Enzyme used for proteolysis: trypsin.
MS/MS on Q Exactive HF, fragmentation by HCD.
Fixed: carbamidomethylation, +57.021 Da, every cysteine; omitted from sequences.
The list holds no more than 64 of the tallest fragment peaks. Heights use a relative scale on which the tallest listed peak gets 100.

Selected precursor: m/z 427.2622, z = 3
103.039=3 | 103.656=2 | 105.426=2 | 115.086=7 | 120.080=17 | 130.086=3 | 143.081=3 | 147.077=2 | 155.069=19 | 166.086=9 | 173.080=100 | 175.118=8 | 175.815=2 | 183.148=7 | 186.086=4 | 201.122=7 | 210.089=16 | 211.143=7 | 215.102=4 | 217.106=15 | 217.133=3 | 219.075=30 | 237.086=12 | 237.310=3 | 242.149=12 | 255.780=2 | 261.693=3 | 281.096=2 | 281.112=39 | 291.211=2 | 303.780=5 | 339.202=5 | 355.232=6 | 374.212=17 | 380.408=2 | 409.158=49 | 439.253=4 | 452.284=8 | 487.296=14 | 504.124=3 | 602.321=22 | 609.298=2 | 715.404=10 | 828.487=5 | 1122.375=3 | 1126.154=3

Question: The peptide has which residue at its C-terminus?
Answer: The residue is arginine (R).

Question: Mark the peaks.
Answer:
m/z 115.086: a2
m/z 143.081: b2
m/z 175.118: y1
m/z 242.149: b3
m/z 355.232: b4
m/z 374.212: y3
m/z 439.253: internal PLLD
m/z 452.284: b5
m/z 487.296: y4
m/z 602.321: y5
m/z 715.404: y6
m/z 828.487: y7

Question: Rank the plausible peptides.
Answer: {"AAVIPLLDLAQR": 0.99}